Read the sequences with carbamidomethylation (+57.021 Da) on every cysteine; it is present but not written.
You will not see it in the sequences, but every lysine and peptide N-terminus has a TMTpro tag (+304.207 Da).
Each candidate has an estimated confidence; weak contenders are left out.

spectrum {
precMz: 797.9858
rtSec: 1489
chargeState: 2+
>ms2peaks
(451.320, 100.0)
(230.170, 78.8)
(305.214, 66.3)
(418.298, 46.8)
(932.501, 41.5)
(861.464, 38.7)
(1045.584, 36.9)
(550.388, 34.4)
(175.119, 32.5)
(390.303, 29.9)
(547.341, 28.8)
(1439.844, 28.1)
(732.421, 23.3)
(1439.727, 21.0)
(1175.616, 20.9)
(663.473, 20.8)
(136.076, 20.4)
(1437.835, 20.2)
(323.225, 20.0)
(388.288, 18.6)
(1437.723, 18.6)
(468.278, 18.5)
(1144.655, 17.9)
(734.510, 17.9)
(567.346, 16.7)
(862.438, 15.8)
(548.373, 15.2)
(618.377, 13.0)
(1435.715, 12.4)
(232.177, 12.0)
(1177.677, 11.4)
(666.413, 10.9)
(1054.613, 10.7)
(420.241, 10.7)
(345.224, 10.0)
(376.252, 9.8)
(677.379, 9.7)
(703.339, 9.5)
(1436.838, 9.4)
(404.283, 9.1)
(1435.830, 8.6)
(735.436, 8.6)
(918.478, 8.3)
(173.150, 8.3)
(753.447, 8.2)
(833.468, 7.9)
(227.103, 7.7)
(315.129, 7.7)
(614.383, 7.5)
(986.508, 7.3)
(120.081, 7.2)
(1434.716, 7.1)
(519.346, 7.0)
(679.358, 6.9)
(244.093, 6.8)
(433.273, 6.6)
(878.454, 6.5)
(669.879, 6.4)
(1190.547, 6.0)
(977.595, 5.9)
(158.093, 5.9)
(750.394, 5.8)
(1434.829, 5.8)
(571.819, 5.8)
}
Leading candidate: IEANEALVK (prob. 0.99)
Calculated mass: 1593.9587 Da
Bonds covered: 8 of 8
From protein: ATP synthase F(1) complex subunit delta, mitochondrial (Atp5f1d, Q9D3D9)
Location: 157-165
Taxon: Mus musculus
Neutral mass: 1593.957 Da
Annotated peaks:
- 244.093: int NE
- 305.214: intact tag
- 315.129: int EAN
- 390.303: a1
- 418.298: b1
- 451.320: y1
- 519.346: a2
- 547.341: b2
- 550.388: y2
- 618.377: b3
- 663.473: y3
- 732.421: b4
- 734.510: y4
- 833.468: a5
- 861.464: b5
- 932.501: b6
- 977.595: y6
- 1045.584: b7
- 1144.655: b8
- 1177.677: y8

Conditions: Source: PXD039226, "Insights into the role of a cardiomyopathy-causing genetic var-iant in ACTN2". Sample species: Mus musculus. The study asks how the cardiomyopathy-causing Actn2 p.Met228Thr missense variant affects the developing heart, using homozygous mouse embryos, which die before birth. Ventricles from wild-type and homozygous E15.5 embryos (6 per group) were compared by TMT-labelled quantitative proteomics, multiplexed in a single run. Experimental condition: strain: C57BL/6J; material: embryonic heart ventricle; time: embryonic day 15.5; multiplexed genotypes: wild type and homozygous Actn2 p.Met228Thr (6 each). Enzyme: trypsin. Tandem mass spectra were obtained on Q Exactive HF.